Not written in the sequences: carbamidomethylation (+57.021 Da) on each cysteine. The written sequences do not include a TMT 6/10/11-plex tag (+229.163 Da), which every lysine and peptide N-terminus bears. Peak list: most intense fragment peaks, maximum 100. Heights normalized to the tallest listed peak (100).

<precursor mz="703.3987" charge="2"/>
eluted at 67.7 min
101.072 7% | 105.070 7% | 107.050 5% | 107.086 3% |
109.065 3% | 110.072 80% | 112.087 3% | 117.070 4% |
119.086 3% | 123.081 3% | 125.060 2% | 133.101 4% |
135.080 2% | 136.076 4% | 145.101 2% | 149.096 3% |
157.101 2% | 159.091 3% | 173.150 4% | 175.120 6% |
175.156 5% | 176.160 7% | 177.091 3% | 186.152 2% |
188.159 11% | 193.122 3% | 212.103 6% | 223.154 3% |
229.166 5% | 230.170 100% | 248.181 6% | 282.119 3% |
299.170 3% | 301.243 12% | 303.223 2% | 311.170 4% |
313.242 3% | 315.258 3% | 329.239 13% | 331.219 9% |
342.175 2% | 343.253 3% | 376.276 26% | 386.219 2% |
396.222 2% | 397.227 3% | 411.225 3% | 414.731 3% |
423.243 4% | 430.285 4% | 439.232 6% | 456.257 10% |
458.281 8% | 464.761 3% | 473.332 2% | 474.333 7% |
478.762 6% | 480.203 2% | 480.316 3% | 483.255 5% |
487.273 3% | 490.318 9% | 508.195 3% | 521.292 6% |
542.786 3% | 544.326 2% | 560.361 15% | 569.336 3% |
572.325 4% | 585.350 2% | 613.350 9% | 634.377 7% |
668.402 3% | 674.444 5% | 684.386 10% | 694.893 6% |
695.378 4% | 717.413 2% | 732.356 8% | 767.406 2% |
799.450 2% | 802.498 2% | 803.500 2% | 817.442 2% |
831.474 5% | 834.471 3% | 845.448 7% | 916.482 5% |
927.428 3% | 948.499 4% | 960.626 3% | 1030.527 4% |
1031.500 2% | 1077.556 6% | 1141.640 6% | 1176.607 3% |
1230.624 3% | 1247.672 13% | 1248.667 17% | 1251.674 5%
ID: VENCLANK
Estimated probability: 0.99
PTMs: only the fixed ones
Chemical formula: C54[13C]8H106N14[15N]2O18S
Error: +2.0 ppm
Matched intensity: 34%
Bond coverage: 7 of 7
Taxon: Canis lupus
Observed mass: 1404.783 Da
Annotation:
230.17: cleaved tag
301.24: a(1)
329.24: b(1)
376.28: y(1)
430.29: a(2)
458.28: b(2)
490.32: y(2)
544.33: a(3)
572.33: b(3)
674.44: y(4)
694.89: precursor-NH3++
732.36: b(4)
817.44: y(5)-NH3
834.47: y(5)
845.45: b(5)
916.48: b(6)
1030.53: b(7)
1077.56: y(7)

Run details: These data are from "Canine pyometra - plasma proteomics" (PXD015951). Taxon: Canis lupus familiaris. Sample details: material: blood plasma. The digesting enzyme was trypsin. Source instrument: Q Exactive Plus.